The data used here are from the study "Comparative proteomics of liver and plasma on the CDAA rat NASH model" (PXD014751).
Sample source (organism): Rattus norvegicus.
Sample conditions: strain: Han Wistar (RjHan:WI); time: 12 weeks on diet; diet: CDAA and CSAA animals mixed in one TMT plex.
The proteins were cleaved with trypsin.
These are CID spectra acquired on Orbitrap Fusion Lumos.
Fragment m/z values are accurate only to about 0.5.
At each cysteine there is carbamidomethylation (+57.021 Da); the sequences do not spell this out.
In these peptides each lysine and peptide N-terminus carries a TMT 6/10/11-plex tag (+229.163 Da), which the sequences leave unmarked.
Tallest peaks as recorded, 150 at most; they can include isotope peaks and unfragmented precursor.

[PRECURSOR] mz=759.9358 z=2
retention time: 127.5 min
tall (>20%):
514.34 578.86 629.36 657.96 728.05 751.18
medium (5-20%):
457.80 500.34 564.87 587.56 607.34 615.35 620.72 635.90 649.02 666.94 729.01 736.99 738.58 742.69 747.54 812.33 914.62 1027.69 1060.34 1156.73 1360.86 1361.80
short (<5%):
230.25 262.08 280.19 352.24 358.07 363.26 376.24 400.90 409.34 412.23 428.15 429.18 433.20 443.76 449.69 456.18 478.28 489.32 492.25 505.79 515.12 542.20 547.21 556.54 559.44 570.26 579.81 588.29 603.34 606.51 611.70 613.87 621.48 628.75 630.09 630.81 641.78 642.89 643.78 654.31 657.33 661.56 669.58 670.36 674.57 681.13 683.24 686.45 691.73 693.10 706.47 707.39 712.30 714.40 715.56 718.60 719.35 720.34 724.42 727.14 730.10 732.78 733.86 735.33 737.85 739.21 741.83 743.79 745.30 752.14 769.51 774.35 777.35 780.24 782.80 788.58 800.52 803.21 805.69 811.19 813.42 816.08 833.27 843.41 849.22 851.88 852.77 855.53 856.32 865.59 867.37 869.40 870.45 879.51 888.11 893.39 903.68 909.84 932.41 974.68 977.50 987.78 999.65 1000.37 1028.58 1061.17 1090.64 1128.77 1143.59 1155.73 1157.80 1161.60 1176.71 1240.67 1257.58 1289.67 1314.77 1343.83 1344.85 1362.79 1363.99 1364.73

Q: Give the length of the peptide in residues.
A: 9 residues in total.

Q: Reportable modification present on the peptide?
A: Nope.

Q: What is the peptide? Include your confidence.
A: KVNNIETGW (99%)

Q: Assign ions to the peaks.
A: {"363.26": "y3", "514.34": "b5(2+)", "578.86": "b6(2+)", "587.56": "b1", "629.36": "b7(2+)", "649.02": "b8-18(2+)", "657.96": "b8(2+)", "686.45": "b2", "751.18": "p-18(2+)", "800.52": "b3", "914.62": "b4", "999.65": "a5", "1027.69": "b5", "1028.58": "b5+i", "1156.73": "b6", "1157.80": "b6+i"}